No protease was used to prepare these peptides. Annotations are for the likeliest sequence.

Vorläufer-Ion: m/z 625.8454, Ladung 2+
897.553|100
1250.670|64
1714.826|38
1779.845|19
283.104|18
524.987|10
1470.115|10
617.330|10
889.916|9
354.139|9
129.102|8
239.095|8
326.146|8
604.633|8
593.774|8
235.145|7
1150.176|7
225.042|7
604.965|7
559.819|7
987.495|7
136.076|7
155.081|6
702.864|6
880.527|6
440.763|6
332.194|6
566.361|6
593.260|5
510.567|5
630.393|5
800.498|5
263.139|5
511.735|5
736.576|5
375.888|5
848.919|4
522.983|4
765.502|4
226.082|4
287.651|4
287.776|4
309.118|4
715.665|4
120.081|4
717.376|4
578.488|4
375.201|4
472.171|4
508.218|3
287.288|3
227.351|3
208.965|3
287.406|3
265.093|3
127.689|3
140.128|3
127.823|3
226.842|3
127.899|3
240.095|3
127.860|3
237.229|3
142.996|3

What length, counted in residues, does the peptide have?
Residues: 13.

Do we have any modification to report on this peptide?
Yes, record cyclisation to pyroglutamate on the N-terminus.

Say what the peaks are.
332.194 (y3) | 630.393 (y6) | 800.498 (y8) | 897.553 (y9) | 226.082 (b2) | 283.104 (b3) | 354.139 (b4) | 508.218 (b6) | 559.819 (b12^2+) | 880.527 (y9-NH3) | 440.763 (y9-NH3^2+) | 265.093 (b3-H2O) | 326.146 (a4) | 617.330 (p-NH3^2+)

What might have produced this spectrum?
#1 [-17.0265]-QNGAPGIAKVKAN (99%)

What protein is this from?
Very long chain fatty acid elongase 1 (ELOVL1, Q9BW60), residues 267 to 279.

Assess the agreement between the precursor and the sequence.
A theoretical m/z of 625.8462 puts the error at -1.3 ppm.